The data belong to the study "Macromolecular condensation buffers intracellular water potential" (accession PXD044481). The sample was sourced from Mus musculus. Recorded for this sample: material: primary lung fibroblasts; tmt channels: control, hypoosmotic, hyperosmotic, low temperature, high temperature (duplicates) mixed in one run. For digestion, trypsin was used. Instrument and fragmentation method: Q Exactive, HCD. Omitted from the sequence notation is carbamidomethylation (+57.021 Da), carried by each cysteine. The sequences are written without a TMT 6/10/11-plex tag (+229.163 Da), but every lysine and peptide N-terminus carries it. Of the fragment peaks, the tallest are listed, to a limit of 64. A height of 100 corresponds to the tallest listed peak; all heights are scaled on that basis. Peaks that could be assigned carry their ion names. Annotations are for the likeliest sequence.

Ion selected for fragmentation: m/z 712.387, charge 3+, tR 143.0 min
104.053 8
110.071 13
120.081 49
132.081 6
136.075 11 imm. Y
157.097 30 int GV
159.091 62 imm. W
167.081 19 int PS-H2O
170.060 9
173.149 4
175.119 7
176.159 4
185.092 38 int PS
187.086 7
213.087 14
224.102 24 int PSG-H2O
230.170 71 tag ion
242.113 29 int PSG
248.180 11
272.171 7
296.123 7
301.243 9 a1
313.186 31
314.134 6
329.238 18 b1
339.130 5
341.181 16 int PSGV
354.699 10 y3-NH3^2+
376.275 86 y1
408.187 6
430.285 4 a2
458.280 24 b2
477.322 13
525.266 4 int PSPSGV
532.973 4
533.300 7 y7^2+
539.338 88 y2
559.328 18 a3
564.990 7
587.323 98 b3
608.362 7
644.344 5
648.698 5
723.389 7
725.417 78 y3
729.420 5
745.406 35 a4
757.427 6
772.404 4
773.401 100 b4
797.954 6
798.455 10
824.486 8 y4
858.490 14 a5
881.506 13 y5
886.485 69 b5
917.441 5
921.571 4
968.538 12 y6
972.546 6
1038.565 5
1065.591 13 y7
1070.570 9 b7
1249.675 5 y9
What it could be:
1. VEEWLPSPSGVWYK (confidence 99%)
Mods: only the fixed ones | Calculated monoisotopic mass: 2134.1505 Da | Backbone bonds with an ion: 12 of 13 | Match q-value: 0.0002 | Observed mass: 2134.139 Da | Residues the ladder does not order: P6-S7